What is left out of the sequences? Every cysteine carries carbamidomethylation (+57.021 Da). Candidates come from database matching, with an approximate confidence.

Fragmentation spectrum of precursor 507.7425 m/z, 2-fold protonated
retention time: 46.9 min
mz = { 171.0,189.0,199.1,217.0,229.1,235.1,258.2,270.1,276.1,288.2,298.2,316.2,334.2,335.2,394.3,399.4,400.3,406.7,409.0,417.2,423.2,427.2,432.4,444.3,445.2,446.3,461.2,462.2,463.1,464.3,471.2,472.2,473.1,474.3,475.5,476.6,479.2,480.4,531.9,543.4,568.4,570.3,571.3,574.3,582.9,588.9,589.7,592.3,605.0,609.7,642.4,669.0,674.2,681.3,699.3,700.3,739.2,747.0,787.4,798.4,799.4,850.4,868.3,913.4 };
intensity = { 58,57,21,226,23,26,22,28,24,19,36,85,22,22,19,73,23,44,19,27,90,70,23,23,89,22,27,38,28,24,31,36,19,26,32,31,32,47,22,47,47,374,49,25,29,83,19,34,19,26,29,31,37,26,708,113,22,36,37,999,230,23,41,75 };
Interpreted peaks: {"189.0": "a2", "199.1": "b2-18", "217.0": "b2", "258.2": "y2-18", "276.1": "y2", "288.2": "a3", "298.2": "b3-18", "316.2": "b3", "417.2": "a4", "423.2": "y3", "427.2": "b4-18", "445.2": "b4", "446.3": "b4 M+1", "570.3": "y4", "571.3": "y4 M+1", "574.3": "b5-18", "592.3": "b5", "681.3": "y5-18", "699.3": "y5", "700.3": "y5 M+1", "798.4": "y6", "799.4": "y6 M+1", "850.4": "b7-18", "868.3": "b7", "913.4": "y7"}
Sequence: TDVEFFEK (confidence 99%)
Modified residues: none | Molecular formula: C47H67N9O16 | Theoretical neutral mass: 1013.4706 Da | Share of listed intensity explained: 73% | Bonds covered: 7 of 7 | Measured neutral mass: 1013.470 Da

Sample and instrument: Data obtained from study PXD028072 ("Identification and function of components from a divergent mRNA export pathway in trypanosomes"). The sample comes from Trypanosoma cruzi Dm28c. Sample details: strain: Dm28c; genotype: wild type. The digestion used trypsin. The mass spectrometer used for acquisition was LTQ Orbitrap XL ETD. Fragment tolerance: 0.5 m/z.